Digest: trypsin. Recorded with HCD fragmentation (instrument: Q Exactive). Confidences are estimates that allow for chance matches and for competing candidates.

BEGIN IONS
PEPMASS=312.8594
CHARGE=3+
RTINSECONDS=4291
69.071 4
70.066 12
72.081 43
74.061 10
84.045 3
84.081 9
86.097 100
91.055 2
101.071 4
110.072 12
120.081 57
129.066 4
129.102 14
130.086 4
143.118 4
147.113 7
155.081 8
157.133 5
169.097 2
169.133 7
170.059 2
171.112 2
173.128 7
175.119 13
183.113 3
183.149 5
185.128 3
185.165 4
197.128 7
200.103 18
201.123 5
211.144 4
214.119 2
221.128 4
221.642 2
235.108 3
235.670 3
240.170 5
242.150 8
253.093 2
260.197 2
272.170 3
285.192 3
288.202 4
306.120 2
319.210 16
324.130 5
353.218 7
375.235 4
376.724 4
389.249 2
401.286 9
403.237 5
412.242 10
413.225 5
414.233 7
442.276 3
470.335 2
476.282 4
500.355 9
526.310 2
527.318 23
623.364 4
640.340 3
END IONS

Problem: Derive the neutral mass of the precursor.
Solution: A neutral mass of 935.556 Da follows from (m/z − 1.00728) × 3.

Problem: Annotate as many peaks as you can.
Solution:
y1 +R	175.119
y2 +L	288.202
y3 +L	401.286
y4 +V	500.355
y5++ +H	319.210
y6++ +D	376.724
y7++ +A	412.242
b2 +IA	185.128
y7-H2O++	403.237
a2	157.133
int. DH	253.093
int. ADH	324.130
immonium V	72.081
immonium L/I	86.097
immonium H	110.072

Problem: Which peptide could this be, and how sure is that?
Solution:
1. IADHVLLR - very high

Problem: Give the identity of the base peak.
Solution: The peak at m/z 86.097 belongs to immonium L/I, i.e. the immonium ion of leucine or isoleucine.

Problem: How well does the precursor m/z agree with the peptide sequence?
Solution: The deviation from the calculated m/z of 312.8590 is +1.2 ppm.